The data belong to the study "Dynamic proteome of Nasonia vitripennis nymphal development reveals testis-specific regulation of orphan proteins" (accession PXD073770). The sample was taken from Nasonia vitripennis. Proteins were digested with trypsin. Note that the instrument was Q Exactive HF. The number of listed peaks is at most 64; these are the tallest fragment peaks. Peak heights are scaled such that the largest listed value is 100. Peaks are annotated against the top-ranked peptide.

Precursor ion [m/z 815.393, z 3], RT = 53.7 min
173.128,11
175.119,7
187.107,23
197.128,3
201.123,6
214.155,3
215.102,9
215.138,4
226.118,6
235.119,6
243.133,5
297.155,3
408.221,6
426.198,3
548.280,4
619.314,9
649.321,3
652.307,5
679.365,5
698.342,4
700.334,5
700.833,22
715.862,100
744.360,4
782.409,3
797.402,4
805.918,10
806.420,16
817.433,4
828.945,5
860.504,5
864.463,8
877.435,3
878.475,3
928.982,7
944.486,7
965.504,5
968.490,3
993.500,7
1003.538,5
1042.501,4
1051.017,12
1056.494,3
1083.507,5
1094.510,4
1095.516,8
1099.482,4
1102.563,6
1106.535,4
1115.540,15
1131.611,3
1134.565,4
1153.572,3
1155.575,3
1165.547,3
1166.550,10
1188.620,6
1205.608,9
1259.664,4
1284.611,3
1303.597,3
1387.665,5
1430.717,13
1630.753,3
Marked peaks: 175.119 is y1 +R, 548.280 is y5, 619.314 is y6 +A, 408.221 is y8++ +PV, 944.486 is y9 +E, 679.365 is y12++ +REK, 828.945 is y14++ +WI, 864.463 is y15++ +A, 928.982 is y16++ +E, 993.500 is y17++ +E, 1051.017 is y18++ +D, 1115.540 is y19++ +E, 215.102 is b2 +DV, 1042.501 is y18-NH3++, 1106.535 is y19-H2O++, 187.107 is a2
Ranking:
1) DVEDEEAWIREKEPVAASTNR (0.99)
Modifications: none | Chemical formula: C103H162N30O39 | Theoretical neutral mass: 2443.1615 Da | Intensity explained: 27% | Bond coverage: 12 of 20 | Order taken from the database: D1-V2, W8-I9, R10-K12, P14-V15, A17-N20